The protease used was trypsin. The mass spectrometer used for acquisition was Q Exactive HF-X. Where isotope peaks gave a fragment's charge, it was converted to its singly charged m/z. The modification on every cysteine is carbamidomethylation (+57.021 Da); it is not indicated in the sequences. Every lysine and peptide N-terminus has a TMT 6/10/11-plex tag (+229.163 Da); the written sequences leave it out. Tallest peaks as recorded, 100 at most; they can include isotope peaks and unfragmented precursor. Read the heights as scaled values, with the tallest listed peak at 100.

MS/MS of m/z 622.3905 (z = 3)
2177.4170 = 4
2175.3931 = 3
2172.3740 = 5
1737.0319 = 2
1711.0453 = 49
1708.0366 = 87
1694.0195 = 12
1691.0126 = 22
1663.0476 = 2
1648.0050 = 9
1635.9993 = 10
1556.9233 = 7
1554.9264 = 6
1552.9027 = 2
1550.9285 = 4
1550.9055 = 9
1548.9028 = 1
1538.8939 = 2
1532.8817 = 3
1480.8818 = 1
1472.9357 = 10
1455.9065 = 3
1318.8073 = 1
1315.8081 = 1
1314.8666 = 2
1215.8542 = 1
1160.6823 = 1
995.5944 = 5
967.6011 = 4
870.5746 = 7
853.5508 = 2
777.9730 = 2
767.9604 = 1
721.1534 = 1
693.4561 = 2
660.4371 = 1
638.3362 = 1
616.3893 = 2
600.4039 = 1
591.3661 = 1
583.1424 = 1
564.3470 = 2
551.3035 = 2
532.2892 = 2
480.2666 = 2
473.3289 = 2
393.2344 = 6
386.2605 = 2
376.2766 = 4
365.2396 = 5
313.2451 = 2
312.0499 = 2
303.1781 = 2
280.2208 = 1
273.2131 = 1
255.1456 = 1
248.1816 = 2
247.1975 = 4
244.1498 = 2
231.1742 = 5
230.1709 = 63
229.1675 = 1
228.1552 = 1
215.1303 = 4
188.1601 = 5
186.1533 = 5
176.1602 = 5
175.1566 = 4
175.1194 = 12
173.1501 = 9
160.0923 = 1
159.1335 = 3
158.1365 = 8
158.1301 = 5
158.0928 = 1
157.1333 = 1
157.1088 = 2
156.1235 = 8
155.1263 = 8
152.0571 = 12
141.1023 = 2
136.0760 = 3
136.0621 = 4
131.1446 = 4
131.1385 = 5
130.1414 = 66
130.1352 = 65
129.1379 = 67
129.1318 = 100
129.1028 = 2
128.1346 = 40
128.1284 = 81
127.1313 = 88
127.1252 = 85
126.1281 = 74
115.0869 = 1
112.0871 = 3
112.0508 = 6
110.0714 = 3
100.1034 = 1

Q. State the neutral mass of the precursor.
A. M = (m/z − 1.00728) × 3 = 1864.150 Da.

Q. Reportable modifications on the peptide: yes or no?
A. No, nothing to report.

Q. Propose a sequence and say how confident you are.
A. YSASKPLKGAR (confidence 99%)

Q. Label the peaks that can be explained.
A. y1 (175.1194); y3 (303.1781); y4 (660.4371); y6 (870.5746); y8 (1314.8666); y9^2 (693.4561); y10 (1472.9357); b1 (393.2344); b2 (480.2666); b3 (551.3035); b4 (638.3362); b5 (995.5944); y1-H2O (157.1088); y1-NH3 (158.0928); y6-NH3 (853.5508); y10-NH3 (1455.9065); a1 (365.2396); a5 (967.6011); p-H2O^3 (616.3893); immonium R-NH3 (112.0871); immonium Y (136.0760); whole tag (230.1709); tag reporter (126.1281); tag reporter (127.1252); tag reporter (127.1313); tag reporter (128.1284); tag reporter (128.1346); tag reporter (129.1318); tag reporter (129.1379); tag reporter (130.1352); tag reporter (130.1414); tag reporter (131.1385); tag reporter (131.1446); whole tag iso1 (231.1742)

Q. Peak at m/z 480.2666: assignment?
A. The peak at m/z 480.2666 is the ion b2, which here means the first 2 residues (YS), charge 1+.

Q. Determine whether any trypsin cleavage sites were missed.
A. 1 (after K8).